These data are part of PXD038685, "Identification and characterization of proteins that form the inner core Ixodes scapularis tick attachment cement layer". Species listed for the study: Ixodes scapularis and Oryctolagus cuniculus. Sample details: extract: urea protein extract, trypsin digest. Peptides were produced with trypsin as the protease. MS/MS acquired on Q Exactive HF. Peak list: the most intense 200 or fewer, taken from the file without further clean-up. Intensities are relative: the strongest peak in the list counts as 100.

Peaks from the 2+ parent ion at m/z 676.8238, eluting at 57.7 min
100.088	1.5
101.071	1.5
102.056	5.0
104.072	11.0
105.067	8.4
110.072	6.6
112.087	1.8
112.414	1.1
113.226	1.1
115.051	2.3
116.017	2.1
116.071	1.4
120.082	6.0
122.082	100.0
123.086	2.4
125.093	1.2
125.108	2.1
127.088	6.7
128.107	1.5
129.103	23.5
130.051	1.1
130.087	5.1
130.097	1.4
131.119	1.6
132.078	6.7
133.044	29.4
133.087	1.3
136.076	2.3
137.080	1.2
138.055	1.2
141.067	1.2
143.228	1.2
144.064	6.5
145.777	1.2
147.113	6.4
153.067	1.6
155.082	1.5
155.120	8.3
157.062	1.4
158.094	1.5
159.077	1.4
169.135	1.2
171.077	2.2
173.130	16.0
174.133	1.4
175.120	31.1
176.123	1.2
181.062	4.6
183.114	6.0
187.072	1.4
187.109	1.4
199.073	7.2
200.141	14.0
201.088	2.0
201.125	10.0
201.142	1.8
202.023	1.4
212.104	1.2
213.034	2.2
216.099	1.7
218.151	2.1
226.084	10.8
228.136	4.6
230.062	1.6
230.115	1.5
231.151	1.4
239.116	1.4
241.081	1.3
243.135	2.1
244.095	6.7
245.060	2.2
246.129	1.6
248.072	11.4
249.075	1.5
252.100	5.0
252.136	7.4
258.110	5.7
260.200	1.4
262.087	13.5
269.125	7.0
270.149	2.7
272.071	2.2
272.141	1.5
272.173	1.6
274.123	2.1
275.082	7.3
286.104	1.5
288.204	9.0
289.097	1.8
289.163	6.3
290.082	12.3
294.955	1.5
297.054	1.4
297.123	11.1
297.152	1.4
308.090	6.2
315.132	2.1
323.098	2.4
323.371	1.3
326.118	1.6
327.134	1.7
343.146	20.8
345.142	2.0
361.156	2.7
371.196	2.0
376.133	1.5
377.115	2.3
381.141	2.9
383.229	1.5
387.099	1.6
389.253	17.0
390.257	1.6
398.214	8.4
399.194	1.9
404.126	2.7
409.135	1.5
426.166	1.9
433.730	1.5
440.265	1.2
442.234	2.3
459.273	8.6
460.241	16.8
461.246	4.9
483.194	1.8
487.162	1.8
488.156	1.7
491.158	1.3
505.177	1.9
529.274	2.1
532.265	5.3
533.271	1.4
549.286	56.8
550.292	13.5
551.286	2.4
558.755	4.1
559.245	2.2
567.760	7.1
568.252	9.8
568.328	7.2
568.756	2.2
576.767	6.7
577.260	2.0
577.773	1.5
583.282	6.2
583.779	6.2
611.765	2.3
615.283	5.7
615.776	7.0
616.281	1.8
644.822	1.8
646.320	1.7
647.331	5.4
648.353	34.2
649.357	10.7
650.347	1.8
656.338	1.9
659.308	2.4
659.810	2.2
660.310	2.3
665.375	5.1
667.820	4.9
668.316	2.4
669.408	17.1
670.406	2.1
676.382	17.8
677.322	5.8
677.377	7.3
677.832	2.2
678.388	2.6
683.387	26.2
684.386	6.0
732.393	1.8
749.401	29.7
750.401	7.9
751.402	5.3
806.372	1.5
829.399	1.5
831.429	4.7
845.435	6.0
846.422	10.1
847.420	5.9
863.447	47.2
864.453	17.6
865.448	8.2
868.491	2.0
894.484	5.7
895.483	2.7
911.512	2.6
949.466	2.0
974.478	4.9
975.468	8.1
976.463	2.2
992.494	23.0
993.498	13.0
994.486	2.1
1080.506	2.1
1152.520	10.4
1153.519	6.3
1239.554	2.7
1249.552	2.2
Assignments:
m/z 102.056: immonium E
m/z 112.087: immonium R-NH3
m/z 133.044: immonium C(cam)
m/z 158.094: y1-NH3
m/z 173.130: a2
m/z 174.133: a2 isotope
m/z 175.120: y1
m/z 176.123: y1 isotope
m/z 183.114: b2-H2O
m/z 201.125: b2
m/z 216.099: int NT
m/z 226.084: int EN-H2O
m/z 230.062: int SC(+57.02)-H2O
m/z 244.095: int EN
m/z 248.072: int SC(+57.02)
m/z 249.075: int SC(+57.02) isotope
m/z 262.087: int C(+57.02)T
m/z 272.071: int C(+57.02)E-H2O
m/z 288.204: y2
m/z 290.082: int C(+57.02)E
m/z 327.134: int ENT-H2O
m/z 343.146: b3-H2O
m/z 345.142: int ENT
m/z 361.156: b3
m/z 377.115: int SC(+57.02)E
m/z 389.253: y3
m/z 390.257: y3 isotope
m/z 404.126: int C(+57.02)EN
m/z 491.158: int SC(+57.02)EN
m/z 505.177: int C(+57.02)ENT
m/z 549.286: y4
m/z 550.292: y4 isotope
m/z 567.760: y9-H2O(2+)
m/z 568.252: y9-NH3(2+)
m/z 568.756: y9-NH3(2+) isotope
m/z 576.767: y9(2+)
m/z 611.765: y10-NH3(2+)
m/z 648.353: y5
m/z 649.357: y5 isotope
m/z 667.820: precursor-H2O(2+)
m/z 749.401: y6
m/z 750.401: y6 isotope
m/z 751.402: y6 2nd isotope
m/z 845.435: y7-H2O
m/z 846.422: y7-NH3
m/z 847.420: y7-NH3 isotope
m/z 863.447: y7
m/z 864.453: y7 isotope
m/z 974.478: y8-H2O
m/z 975.468: y8-NH3
m/z 976.463: y8-NH3 isotope
m/z 992.494: y8
m/z 993.498: y8 isotope
m/z 1152.520: y9
m/z 1153.519: y9 isotope
m/z 1239.554: y10
Assignment: LSC(+57.02)ENTVC(+57.02)TLR
Estimated probability: 99%
Formula: C53H93N17O20S2
Mass error: +7.8 ppm
Cleavages seen: 10 of 10
Taxon: Ixodes scapularis
Neutral mass: 1351.633 Da
Cleavage: one end was not made by the enzyme